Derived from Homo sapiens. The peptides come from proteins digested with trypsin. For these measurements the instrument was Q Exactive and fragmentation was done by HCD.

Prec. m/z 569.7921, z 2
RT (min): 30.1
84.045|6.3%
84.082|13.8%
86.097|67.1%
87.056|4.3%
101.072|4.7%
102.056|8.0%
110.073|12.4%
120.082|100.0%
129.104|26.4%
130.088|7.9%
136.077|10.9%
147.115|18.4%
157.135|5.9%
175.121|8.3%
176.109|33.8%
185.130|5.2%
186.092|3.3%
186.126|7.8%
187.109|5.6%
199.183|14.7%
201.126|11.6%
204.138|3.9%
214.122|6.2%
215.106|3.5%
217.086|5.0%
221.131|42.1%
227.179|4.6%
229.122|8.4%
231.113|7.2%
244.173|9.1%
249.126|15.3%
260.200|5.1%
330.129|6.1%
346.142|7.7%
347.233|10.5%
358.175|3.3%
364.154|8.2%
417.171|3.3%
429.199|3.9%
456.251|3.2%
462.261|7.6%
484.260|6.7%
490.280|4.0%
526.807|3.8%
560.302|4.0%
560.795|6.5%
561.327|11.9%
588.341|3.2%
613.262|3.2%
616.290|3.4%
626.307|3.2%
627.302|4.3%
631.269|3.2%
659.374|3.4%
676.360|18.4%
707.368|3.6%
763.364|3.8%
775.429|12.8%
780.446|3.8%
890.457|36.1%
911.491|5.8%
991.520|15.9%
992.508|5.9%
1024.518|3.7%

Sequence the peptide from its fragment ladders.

Converting the precursor at m/z 569.7921 (2+) to neutral mass gives 1137.570 Da.

The y series is read from the C-terminus and starts from water plus a proton (19.018):
y1 147.115: +128.097 = K
y2 260.200: +113.085 = L/I
y3 347.233: +87.033 = S
y4 462.261: +115.028 = D
y5 561.327: +99.066 = V
y6 676.360: +115.033 = D
y7 775.429: +99.069 = V
y8 890.457: +115.028 = D
Going from the last y ion to the whole peptide (MH+): 248.12 = a gap consistent with F + T

b ladder from the N-terminus, baseline proton = 1.007:
b2 249.126: +248.119 = a gap consistent with F + T
b3 364.154: +115.028 = D

What the steps support is [248.119 Da]DVDVDSLK; they leave the rest open. Mass does not tell L from I, so L stands for either.

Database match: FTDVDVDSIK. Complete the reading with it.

- FT: calculated 248.116, observed 248.119
Its calculated mass is 1137.555 Da, and the precursor gives 1137.570.

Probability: 0.99
What each peak is: Imm-F = 120.08; Imm-L/I = 86.10; a2 = 221.13; y8 = 890.46; y1-18 = 129.10; y1 = 147.12; y6 = 676.36; b2 = 249.13; Imm-K-17 = 84.08; y7 = 775.43; y5 = 561.33; internal SI = 201.13; y3 = 347.23; b3 = 364.15; y1-17 = 130.09; b3-18 = 346.14; y4 = 462.26; b2-18 = 231.11; internal DV-28 = 187.11; y2 = 260.20; internal TD = 217.09; internal DV = 215.11